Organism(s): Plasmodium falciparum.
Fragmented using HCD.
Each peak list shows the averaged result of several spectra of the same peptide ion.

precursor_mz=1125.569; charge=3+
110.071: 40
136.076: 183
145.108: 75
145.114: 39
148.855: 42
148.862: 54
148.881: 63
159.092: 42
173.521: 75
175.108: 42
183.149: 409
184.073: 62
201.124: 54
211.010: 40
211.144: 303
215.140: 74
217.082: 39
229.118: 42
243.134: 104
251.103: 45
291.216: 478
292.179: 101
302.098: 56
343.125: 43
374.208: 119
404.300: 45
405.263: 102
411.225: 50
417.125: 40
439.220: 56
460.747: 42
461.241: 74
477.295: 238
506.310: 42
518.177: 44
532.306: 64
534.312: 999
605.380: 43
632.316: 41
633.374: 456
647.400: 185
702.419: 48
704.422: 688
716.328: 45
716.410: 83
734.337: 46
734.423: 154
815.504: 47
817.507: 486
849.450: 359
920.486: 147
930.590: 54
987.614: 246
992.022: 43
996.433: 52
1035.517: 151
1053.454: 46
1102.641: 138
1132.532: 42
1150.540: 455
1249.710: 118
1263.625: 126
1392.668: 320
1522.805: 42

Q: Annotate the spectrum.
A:
291.216: y(1)
477.295: y(2)
647.400: y(4)
704.422: y(5)
817.507: y(6)
930.590: y(7)
987.614: y(8)
1102.641: y(9)
1249.710: y(10)
1522.805: y(13)
992.022: y(17)²⁺
292.179: b(1)
405.263: b(2)
633.374: b(4)
734.423: b(5)
849.450: b(6)
920.486: b(7)
1035.517: b(8)
1150.540: b(9)
1263.625: b(10)
1392.668: b(11)
716.410: b(5)-H2O
1132.532: b(9)-H2O
506.310: a(3)
605.380: a(4)
183.149: int PI-CO
201.124: int VT
211.144: int PI
215.140: int IE-CO
217.082: int TD
229.118: int EV
243.134: int IE
251.103: int YS
302.098: int DAD
374.208: int PIY
417.125: int DADD
461.241: int PIYS
136.076: immonium Y
159.092: immonium W
145.108: tag ion

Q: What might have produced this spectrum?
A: {"[iTRAQ4plex]-FIEVTDADDLEPIYSGSEFDGILGLGWK[iTRAQ4plex]": "confident, 99%"}

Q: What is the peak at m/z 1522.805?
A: m/z 1522.805 = y(13); the last 13 residues (GSEFDGILGLGWK), charge 1+.

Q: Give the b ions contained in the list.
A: b1, b2, b4, b5, b6, b7, b8, b9, b10 and b11.

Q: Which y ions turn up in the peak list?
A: y1, y2, y4, y5, y6, y7, y8, y9, y10, y13 and y17.

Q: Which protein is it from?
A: Plasmepsin IV (PMIV, Q8IM16), residues 223 to 250.